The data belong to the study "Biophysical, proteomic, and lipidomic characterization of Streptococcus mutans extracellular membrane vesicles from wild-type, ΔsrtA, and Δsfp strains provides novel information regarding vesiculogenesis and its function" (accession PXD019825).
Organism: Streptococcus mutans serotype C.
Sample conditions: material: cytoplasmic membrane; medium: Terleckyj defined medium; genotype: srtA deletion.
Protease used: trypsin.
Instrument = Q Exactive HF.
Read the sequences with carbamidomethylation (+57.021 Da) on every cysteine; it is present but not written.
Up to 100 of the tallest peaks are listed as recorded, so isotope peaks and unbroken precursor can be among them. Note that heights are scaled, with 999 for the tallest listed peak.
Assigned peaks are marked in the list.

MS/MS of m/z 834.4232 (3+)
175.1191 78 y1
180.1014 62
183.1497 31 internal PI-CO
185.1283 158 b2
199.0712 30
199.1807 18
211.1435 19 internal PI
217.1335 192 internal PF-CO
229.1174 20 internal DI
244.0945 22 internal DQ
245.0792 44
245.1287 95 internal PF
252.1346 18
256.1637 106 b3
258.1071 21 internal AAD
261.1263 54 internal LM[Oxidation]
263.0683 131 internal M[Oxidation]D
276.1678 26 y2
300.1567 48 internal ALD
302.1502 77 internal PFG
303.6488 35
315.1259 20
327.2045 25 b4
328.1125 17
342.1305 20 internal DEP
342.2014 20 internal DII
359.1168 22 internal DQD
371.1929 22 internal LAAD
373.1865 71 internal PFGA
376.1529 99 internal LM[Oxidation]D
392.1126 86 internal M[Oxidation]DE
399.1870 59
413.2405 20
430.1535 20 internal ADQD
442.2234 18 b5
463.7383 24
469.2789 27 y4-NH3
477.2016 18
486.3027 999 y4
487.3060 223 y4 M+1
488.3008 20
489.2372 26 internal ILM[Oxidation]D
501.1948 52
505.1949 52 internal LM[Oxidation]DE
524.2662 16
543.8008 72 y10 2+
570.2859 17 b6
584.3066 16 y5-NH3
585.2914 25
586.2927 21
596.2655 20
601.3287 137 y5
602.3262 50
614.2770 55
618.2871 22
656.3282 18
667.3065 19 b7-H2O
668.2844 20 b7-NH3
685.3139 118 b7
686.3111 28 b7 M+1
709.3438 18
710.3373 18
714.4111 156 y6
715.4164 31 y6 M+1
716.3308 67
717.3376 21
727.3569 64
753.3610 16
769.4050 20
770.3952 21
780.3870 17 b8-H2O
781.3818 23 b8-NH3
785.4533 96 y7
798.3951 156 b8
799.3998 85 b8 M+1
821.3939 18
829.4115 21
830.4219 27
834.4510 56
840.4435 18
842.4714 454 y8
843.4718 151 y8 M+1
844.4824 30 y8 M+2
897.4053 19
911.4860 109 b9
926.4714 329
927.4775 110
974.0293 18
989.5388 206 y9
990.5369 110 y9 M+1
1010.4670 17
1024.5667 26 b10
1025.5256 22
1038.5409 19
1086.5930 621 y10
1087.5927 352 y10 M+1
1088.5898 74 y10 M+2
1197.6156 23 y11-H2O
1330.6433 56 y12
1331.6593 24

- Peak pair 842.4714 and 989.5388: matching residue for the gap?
  The peaks are 147.0674 apart, matching phenylalanine (F) with residue mass 147.0684.

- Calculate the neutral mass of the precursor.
  It comes to 2500.248 Da, via (m/z − 1.00728) × 3.

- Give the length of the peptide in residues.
  Number of residues: 23.

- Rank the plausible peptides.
  ALAADQDIILM[Oxidation]DEPFGALDPITR (prob. 0.99)